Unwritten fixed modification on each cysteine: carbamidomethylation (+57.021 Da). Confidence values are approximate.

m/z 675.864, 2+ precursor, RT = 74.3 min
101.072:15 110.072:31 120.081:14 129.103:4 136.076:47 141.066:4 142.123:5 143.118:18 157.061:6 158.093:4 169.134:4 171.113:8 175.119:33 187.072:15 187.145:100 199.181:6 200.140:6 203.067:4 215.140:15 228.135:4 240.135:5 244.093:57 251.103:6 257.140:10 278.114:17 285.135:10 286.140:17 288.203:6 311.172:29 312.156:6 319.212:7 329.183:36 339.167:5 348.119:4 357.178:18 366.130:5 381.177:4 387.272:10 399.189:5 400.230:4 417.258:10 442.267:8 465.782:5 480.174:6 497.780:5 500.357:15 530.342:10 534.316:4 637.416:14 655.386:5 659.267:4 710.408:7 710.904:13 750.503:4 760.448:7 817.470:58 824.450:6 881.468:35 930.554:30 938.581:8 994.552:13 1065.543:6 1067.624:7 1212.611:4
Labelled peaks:
175.119 → y1 +R
417.258 → y2 +K[+114.0429]
530.342 → y3 +L
824.450 → y5 +M[+15.9949]F
881.468 → y6 +G
994.552 → y7 +L
497.780 → y7++
187.072 → b2 +AD
244.093 → b3 +G
357.178 → b4 +L
158.093 → y1-NH3
400.230 → y2-NH3
760.448 → y5-CH4SO
817.470 → y6-CH4SO
930.554 → y7-CH4SO
465.782 → y7-CH4SO++
339.167 → b4-H2O
329.183 → a4
286.140 → internal DGL
120.081 → imm. F
Proposed peptide: ADGLLGM[+15.9949]FLK[+114.0429]R
ID confidence: 0.99
Mods: oxidation on M7 and a diglycine remnant of ubiquitin on K10
Formula: C59H99N17O17S
Calculated monoisotopic mass: 1349.7126 Da
Source protein: ER membrane protein complex subunit 1 (EMC1, Q8N766)
Protein positions: 477-487
Measured neutral mass: 1349.713 Da

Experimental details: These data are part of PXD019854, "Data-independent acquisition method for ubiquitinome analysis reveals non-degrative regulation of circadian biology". Species of origin: Homo sapiens. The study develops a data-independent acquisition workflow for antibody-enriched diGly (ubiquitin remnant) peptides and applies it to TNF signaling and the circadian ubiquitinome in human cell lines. Sample details: strain: U2OS; material: cells; treatment: MG132 (proteasome inhibitor); dose: 10 µM; time: 4 h; medium: DMEM with 10% fetal bovine serum; extract: diGly (K-ε-GG) antibody enrichment; fraction: pool P2. The proteins were cleaved with trypsin. Mass spectrometer Q Exactive, fragmentation HCD.